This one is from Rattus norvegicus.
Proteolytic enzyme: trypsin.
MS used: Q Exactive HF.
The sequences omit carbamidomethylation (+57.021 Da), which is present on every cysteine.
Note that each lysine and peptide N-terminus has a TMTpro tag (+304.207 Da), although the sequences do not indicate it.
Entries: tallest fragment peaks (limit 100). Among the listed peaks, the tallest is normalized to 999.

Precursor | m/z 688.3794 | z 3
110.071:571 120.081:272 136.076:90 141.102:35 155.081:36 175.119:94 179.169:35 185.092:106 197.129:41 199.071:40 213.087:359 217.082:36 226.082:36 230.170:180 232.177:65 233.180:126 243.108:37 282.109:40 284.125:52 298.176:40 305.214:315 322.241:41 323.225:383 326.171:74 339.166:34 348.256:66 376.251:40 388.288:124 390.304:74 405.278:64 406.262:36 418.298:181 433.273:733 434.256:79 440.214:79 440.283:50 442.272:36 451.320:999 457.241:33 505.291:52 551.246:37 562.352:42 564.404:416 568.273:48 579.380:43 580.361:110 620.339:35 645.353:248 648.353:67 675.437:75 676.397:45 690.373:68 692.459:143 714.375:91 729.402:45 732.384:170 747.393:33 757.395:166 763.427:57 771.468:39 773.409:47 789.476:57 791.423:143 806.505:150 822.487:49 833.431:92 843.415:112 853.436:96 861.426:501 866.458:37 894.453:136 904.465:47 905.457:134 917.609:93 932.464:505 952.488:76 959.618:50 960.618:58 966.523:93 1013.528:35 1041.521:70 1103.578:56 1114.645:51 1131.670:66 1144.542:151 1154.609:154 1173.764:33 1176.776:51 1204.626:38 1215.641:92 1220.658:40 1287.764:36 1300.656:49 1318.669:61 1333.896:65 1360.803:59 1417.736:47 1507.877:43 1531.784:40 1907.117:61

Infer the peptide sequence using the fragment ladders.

Precursor m/z = 688.3794, charge = 3+, neutral mass = 2062.116 Da.

y-ion series, C-terminus onward, starting at 19.018 (water plus a proton):
y1 451.320: +432.302 = K(+304.21)
y2 564.404: +113.084 = L/I
y3 692.459: +128.055 = Q
y4 806.505: +114.046 = N
y? 1131.670: +325.165 = an unread stretch
Last y -> MH+ (whole peptide): 931.45 = an unread stretch

The b series is read from the N-terminus and starts from a proton (1.007):
b1 433.273: +432.266 = Q with the terminal +304.21
b3 645.353: +212.080 = a gap that could be D + P
b4 732.384: +87.031 = S
b5 861.426: +129.042 = E
b6 932.464: +71.038 = A
b8 1144.542: +212.078 = a gap that could be D + P

Across the two ladders, b 1144.542 to the complement of y 806.505: 113.08 = L/I

Partial sequence: Q{212.080}SEA{212.078}LNQLK. L = Leu or Ile.

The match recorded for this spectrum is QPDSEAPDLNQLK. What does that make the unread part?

212.080 = PD (calculated 212.080)
212.078 = PD (calculated 212.080)
Total: 2062.119 Da calculated, 2062.116 Da from the precursor.

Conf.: 0.99
Fragment matches: 451.320 is y1, 564.404 is y2, 692.459 is y3, 806.505 is y4, 1131.670 is y7, 433.273 is b1, 645.353 is b3, 732.384 is b4, 861.426 is b5, 932.464 is b6, 1144.542 is b8, 675.437 is y3-NH3, 789.476 is y4-NH3, 1114.645 is y7-NH3, 714.375 is b4-H2O, 843.415 is b5-H2O, 405.278 is a1, 833.431 is a5, 904.465 is a6, 284.125 is internal-APD, 326.171 is internal-PDL, 440.214 is internal-PDLN, 568.273 is internal-PDLNQ, 305.214 is tag ion